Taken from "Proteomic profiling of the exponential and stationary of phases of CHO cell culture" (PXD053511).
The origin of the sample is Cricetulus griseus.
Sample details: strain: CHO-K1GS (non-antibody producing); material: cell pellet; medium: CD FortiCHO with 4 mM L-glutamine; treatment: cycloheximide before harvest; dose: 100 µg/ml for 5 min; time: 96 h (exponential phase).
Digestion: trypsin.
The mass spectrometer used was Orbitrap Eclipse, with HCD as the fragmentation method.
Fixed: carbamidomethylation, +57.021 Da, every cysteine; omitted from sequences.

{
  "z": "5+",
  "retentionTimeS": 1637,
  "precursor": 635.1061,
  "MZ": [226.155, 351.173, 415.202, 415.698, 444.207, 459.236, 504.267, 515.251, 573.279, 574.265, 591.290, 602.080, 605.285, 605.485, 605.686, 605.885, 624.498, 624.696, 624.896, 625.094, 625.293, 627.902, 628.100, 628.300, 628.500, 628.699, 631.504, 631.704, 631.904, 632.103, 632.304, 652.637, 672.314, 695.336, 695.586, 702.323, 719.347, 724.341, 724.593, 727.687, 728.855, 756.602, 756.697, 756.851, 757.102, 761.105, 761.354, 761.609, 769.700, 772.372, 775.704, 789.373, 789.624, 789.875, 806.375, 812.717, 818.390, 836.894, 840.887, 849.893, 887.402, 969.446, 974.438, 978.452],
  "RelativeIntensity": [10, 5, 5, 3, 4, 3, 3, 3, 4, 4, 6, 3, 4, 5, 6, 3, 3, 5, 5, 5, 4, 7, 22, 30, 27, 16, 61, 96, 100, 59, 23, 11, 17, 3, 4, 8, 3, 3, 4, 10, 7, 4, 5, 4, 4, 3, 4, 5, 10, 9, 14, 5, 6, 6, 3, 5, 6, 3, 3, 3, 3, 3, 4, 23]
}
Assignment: QPLHDQQGSPKPGEESLSDRESQHKDEL
Probability correct: 90%
Close rivals: n/a
Mods: none
Monoisotopic mass: 3170.4865 Da
Matched intensity: 71%
Measured neutral mass: 3170.494 Da
Order not shown by the fragments: Q1-D5, P12-E14, S18-H24, K25-L28
Marked peaks:
226.155 → int. PK
351.173 → b6-H2O 2+
415.202 → b7-H2O 2+
415.698 → b7-NH3 2+
444.207 → b8-NH3 2+
459.236 → b4-NH3
504.267 → y4
515.251 → y13 3+
573.279 → b5-H2O
574.265 → b5-NH3
591.290 → b5
631.504 → parent-H2O 5+
631.704 → parent-NH3 5+
631.904 → parent-NH3 5+ 13C
632.103 → parent-NH3 5+ 13C2
632.304 → parent-NH3 5+ 13C3
652.637 → y17 3+
672.314 → y11 2+
695.336 → y18 3+
702.323 → b6-NH3
719.347 → b6
727.687 → y19 3+
728.855 → y12 2+
756.697 → y20 3+
772.372 → y13 2+
775.704 → y21 3+
806.375 → b15-NH3 2+
818.390 → y22 3+
836.894 → y14 2+
849.893 → b16-NH3 2+
887.402 → b8-NH3
969.446 → y17-H2O 2+
974.438 → b9-NH3
978.452 → y17 2+